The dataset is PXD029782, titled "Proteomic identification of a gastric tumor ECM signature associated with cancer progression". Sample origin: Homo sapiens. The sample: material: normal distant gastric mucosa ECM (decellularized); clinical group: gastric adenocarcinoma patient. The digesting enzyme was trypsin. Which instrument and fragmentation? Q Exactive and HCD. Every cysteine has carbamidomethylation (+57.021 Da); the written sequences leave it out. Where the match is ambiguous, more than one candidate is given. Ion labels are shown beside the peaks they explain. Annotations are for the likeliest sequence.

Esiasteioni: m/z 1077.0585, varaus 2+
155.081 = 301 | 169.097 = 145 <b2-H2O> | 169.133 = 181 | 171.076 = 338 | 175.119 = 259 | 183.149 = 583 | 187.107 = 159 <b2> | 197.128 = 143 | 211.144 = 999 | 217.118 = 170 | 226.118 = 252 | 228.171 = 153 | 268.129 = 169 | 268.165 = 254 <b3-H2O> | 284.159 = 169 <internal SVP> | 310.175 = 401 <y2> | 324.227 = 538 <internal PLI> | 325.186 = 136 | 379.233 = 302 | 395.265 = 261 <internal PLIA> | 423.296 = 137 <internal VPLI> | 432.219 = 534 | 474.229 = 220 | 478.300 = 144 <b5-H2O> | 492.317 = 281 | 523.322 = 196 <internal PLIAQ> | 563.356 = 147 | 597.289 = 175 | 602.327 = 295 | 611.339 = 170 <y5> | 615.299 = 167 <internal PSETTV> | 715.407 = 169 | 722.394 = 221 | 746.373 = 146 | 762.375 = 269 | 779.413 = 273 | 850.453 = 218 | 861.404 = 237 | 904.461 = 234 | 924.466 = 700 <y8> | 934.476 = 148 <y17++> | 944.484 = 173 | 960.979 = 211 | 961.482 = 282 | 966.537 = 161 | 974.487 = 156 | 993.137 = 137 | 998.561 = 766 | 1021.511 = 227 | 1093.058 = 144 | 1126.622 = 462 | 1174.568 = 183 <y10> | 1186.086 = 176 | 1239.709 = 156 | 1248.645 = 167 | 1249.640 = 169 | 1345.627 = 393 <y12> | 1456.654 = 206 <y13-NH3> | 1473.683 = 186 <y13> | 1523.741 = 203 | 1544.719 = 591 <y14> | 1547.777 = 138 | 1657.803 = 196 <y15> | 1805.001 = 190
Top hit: VSVPLIAQGNSYPSETTVKY
Conf.: very high
Mods: none
Chemical formula: C97H153N23O32
Error: -1.3 ppm
Explained intensity: 32%
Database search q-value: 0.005
Protein match: Laminin subunit gamma-1 (LAMC1, P11047)
Organism: Homo sapiens
Observed mass: 2152.102 Da